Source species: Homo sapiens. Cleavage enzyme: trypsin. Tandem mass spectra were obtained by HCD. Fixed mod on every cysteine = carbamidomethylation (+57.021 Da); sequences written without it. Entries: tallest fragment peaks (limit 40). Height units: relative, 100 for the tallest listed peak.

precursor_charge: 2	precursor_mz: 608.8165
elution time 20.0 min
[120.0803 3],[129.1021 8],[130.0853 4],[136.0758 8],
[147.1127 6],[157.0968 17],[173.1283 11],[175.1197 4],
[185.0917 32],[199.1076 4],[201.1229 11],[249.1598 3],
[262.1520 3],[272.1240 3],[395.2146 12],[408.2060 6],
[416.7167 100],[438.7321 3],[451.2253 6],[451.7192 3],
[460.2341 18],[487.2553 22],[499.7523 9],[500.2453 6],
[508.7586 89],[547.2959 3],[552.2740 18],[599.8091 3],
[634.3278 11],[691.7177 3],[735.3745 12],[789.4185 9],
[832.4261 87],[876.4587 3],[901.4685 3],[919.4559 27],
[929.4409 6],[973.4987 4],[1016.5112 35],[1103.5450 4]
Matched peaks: 175.1197 y1 +R | 262.1520 y2 +S | 547.2959 y4 +Q[Deamidated]R | 634.3278 y5 +S | 735.3745 y6 +T | 832.4261 y7 +P | 416.7167 y7^2 | 919.4559 y8 +S | 460.2341 y8^2 | 1016.5112 y9 +P | 508.7586 y9^2 | 1103.5450 y10 +S | 552.2740 y10^2 | 201.1229 b2 +LS | 408.2060 y7-NH3^2 | 451.2253 y8-H2O^2 | 451.7192 y8-NH3^2 | 499.7523 y9-H2O^2 | 500.2453 y9-NH3^2 | 173.1283 a2 | 599.8091 p-H2O^2 | 157.0968 internal SP-CO | 185.0917 internal SP | 199.1076 internal PT | 272.1240 internal SPS
Top hit: LSPSPTSQ[Deamidated]RSR
Match probability: 0.65
Other candidates: LSPSPTSQR[Deamidated]SR, probability 0.35
Too few site-determining ions to place the modification firmly.